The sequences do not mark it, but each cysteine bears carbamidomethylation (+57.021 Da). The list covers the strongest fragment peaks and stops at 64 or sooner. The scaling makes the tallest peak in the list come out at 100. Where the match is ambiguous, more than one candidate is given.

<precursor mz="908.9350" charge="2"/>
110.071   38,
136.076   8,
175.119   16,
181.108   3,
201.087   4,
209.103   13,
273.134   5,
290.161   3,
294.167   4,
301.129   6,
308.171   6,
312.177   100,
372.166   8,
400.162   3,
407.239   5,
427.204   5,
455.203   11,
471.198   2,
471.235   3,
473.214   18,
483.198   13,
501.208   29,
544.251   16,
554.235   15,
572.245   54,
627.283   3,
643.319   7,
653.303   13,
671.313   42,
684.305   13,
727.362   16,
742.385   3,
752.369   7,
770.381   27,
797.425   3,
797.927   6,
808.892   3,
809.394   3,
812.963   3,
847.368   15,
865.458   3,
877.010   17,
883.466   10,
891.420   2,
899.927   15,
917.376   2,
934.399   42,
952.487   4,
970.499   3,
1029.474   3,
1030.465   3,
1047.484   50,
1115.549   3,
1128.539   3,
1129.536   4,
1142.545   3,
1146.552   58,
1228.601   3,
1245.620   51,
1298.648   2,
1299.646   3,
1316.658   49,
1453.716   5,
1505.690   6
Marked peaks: 175.12 -> y1 +R, 312.18 -> y2 +H, 427.20 -> y3 +D, 627.28 -> y5 +AE, 684.31 -> y6 +G, 847.37 -> y7 +Y, 934.40 -> y8 +S, 1047.48 -> y9 +L, 1146.55 -> y10 +V, 1245.62 -> y11 +V, 1316.66 -> y12 +A, 1453.72 -> y13 +H, 727.36 -> y13 2+, 808.89 -> y14 2+ +Y, 201.09 -> b2 +EA, 501.21 -> b4 +YH, 572.25 -> b5 +A, 671.31 -> b6 +V, 770.38 -> b7 +V, 883.47 -> b8 +L, 970.50 -> b9 +S, 1505.69 -> b14, 294.17 -> y2-H2O, 917.38 -> y8-NH3, 1029.47 -> y9-H2O, 1030.47 -> y9-NH3, 1128.54 -> y10-H2O, 1129.54 -> y10-NH3, 1228.60 -> y11-NH3, 1298.65 -> y12-H2O, 483.20 -> b4-H2O, 554.24 -> b5-H2O, 653.30 -> b6-H2O, 752.37 -> b7-H2O, 865.46 -> b8-H2O, 952.49 -> b9-H2O, 1115.55 -> b10-H2O, 473.21 -> a4, 544.25 -> a5, 643.32 -> a6, 742.39 -> a7, 899.93 -> precursor-H2O 2+, 181.11 -> int(HA-CO), 209.10 -> int(HA), 273.13 -> int(YH-CO), 301.13 -> int(YH), 308.17 -> int(HAV), 372.17 -> int(AYH), 407.24 -> int(HAVV), 471.24 -> int(YHAV), 110.07 -> imm H, 136.08 -> imm Y, 809.39 -> y14 2+ M+1, 1299.65 -> y12-H2O M+1
Peptide: EAYHAVVLSYGAEDHR 0.99
Molecular formula: C80H117N23O26; Theoretical neutral mass: 1815.8540 Da; Error: +0.8 ppm; Share of listed intensity explained: 94%; Bond coverage: 13 of 15; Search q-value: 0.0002; From protein: NADPH:adrenodoxin oxidoreductase, mitochondrial (FDXR, P22570); Taxon: Homo sapiens; Measured neutral mass: 1815.855 Da; Order taken from the database: E1-A2, A12-E13

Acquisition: Derived from Homo sapiens. Conditions of this sample: material: right atrium biopsy; clinical group: mitral valve regurgitation; fraction: 7. The protease used was trypsin. Precursors were fragmented using HCD; instrument: Q Exactive.